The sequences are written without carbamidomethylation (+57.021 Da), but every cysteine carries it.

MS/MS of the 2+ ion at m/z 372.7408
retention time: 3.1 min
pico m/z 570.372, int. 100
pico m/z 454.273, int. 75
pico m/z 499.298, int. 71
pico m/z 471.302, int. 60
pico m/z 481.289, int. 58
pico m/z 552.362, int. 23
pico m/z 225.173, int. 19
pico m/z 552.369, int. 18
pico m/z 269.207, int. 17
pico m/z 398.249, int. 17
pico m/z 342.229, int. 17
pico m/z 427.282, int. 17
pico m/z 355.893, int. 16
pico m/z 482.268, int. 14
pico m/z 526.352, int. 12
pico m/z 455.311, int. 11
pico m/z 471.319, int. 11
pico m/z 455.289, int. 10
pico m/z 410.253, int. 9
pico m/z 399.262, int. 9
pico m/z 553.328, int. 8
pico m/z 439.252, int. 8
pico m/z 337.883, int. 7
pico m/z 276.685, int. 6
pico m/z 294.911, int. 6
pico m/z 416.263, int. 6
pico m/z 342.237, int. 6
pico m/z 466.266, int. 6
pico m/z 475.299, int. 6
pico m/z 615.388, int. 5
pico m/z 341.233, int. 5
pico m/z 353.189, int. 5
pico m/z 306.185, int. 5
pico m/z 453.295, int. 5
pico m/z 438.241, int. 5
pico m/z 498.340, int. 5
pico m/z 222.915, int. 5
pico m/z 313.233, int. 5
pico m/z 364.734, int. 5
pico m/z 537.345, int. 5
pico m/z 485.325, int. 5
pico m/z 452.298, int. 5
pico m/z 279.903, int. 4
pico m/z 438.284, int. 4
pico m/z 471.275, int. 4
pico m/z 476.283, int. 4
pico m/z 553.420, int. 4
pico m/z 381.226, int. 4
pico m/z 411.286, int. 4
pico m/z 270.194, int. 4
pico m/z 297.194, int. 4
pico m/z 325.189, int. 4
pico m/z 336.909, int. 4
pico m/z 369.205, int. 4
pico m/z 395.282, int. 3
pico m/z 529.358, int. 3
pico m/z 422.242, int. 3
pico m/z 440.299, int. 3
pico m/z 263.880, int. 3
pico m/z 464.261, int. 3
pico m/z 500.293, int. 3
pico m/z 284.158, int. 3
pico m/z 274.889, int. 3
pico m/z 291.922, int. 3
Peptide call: RIAGTVK
Posterior probability: 65%
Neutral mass: 743.467 Da
Fragment assignments: 570.372 = y6-H2O | 499.298 = b5 | 471.302 = a5 | 481.289 = b5-H2O | 398.249 = b4 | 482.268 = b5-NH3 | 341.233 = b3 | 313.233 = a3 | 381.226 = b4-NH3 | 270.194 = b2

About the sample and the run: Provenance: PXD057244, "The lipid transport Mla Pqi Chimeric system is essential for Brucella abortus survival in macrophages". Material from Brucella abortus was analysed. Sample details: material: cell lysate; extract: Strep-tag affinity pull-down of MpcA (MagStrep XT beads). The peptides result from digestion with trypsin. Instrument for these spectra: timsTOF Pro.